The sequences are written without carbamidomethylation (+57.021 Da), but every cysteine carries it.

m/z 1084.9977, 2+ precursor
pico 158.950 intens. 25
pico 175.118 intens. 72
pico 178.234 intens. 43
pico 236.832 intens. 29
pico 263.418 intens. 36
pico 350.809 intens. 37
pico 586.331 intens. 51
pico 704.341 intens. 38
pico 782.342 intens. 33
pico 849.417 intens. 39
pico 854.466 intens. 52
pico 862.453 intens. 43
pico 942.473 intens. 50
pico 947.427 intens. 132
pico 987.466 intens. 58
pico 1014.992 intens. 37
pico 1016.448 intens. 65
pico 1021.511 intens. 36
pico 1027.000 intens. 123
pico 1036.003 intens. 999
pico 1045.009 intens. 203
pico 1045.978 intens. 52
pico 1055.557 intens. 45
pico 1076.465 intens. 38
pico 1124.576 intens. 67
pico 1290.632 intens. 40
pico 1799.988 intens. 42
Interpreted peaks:
m/z 175.118: y1
m/z 586.331: y5
m/z 704.341: b6
m/z 862.453: y15-H3PO4^2
m/z 942.473: y8
m/z 947.427: b8
m/z 1016.448: b9-H3PO4
m/z 1036.003: parent-H3PO4^2
m/z 1055.557: y9
m/z 1124.576: y10-H3PO4
ID: SMESLRQDS(ph)LNQNPVSQR
Posterior probability: 90%
Lower-ranked matches: none
PTMs: phosphorylation on S9
Error: +5.9 ppm
Intensity explained: 63%
Species: Mus musculus
Precursor neutral mass: 2167.981 Da
Stretches of unproven order: S1-R6, Q7-D8, N11-N13, P14-Q17

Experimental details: The sample is from Mus musculus. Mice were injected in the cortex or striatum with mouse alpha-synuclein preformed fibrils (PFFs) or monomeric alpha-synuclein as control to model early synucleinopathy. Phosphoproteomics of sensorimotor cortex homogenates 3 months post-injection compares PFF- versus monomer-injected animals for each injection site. Experimental condition: strain: C57; material: sensorimotor cortex homogenate; treatment: monomeric alpha-synuclein (control); time: 3 months post-injection; extract: phosphopeptide enrichment (PolyMAC). The sample was digested using trypsin. Tandem mass spectra were obtained on Orbitrap Fusion Lumos by means of HCD fragmentation.